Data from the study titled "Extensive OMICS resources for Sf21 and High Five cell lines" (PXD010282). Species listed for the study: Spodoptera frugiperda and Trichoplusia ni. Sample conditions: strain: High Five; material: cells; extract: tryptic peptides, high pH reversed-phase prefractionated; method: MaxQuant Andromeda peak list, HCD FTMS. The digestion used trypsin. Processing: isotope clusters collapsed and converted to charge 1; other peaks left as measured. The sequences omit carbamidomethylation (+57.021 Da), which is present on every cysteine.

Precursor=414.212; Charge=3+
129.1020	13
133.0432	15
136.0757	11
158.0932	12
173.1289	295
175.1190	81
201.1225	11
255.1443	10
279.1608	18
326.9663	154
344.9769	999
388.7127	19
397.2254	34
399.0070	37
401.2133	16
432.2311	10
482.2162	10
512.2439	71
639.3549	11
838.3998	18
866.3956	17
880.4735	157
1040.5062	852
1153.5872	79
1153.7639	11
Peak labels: y1 +R (175.1190), y3 +PE (401.2133), y4²⁺ +R (279.1608), y6²⁺ +HV (397.2254), y7 +S (880.4735), y8 +C (1040.5062), y9 +L (1153.5872), b2 +SL (201.1225), y1-NH3 (158.0932), y5-NH3 (639.3549), y6-NH3²⁺ (388.7127), y7-NH3²⁺ (432.2311), y8-NH3²⁺ (512.2439), a2 (173.1289), Imm-C(cam) (133.0432)
First choice: SLCSHVRPER (secure)
Modified residues: only the fixed ones; Share of listed intensity explained: 57%; Cleavages seen: 7 of 9; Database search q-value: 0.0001